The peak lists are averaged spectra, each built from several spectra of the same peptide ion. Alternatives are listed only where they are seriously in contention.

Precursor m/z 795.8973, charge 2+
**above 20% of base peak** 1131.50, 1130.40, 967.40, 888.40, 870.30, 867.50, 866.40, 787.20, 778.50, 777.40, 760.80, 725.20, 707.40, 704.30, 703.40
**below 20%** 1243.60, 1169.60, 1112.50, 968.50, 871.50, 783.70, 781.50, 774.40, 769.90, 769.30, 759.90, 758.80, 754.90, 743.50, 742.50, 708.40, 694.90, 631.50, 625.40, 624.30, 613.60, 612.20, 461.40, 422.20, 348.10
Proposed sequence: AIYIYTYPLAC[Carbamidomethyl]DK - 0.99
Elemental formula: C75H111N15O21S; Cleavages seen: 6 of 12; From protein: Defective in cullin neddylation protein 1 (dcn1, Q8WZK4); Residues: 146-158; Species: Schizosaccharomyces pombe; Order taken from the database: A1-Y3, P8-A10, C11-K13
Peak labels:
348.10,b3
422.20,y3
624.30,b5
703.40,y6
704.30,y6 isotope
707.40,b6-H2O
708.40,b6-H2O isotope
866.40,y7
867.50,y7 isotope
888.40,b7
967.40,y8
968.50,y8 isotope
1112.50,y9-H2O
1130.40,y9
1131.50,y9 isotope
1169.60,b10
1243.60,y10

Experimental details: In terms of species, the sample is from Schizosaccharomyces pombe. Fragmentation | CID. The fragment scans are low resolution (about ±0.5 m/z).